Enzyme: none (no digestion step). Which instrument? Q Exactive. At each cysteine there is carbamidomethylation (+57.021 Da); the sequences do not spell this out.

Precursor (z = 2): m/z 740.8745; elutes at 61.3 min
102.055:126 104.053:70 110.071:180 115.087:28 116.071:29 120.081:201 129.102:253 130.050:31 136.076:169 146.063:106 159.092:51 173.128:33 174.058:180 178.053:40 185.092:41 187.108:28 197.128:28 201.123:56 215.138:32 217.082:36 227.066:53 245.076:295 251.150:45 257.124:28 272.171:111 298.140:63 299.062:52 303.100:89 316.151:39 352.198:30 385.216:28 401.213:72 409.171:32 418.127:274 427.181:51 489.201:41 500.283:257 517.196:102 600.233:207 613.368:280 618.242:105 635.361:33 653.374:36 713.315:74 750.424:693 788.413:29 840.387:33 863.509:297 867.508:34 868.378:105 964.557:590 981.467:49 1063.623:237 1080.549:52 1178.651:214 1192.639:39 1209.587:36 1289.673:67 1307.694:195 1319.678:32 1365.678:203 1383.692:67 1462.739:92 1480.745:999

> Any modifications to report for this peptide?
Yes, the following: acetylation on the N-terminus.

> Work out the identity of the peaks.
y1 +P 116.071, y2 +R 272.171, y3 +E 401.213, y4 +V 500.283, y5 +I 613.368, y6 +H 750.424, y7 +L 863.509, y8 +T 964.557, y9 +V 1063.623, y10 +D 1178.651, y11 +E 1307.694, b1 +(+42.01)-M 174.058, b2 +E 303.100, b3 +D 418.127, b4 +V 517.196, b5 +T 618.242, b7 +LH 868.378, b8 +I 981.467, b10 +VE 1209.587, b11 +R 1365.678, y11-H2O 1289.673, b5-H2O 600.233, b6-H2O 713.315, a1 146.063, a4 489.201, a7 840.387, prec 1480.745, internal VT-CO 173.128, internal TL-H2O 197.128, internal VT 201.123, internal TL 215.138, internal ED-CO 217.082, internal ED-H2O 227.066, internal ED 245.076, internal LH 251.150, internal DVT-H2O 298.140, internal DVT 316.151, internal TLH 352.198, internal VER 385.216, Imm-E 102.055, Imm-M 104.053, Imm-H 110.071

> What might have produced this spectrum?
#1 (+42.01)-MEDVTLHIVERP, 0.99

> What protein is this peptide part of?
Caveolae-associated protein 1 (Cavin1, O54724), residues 1 to 12.

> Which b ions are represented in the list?
b1, b2, b3, b4, b5, b7, b8, b10 and b11.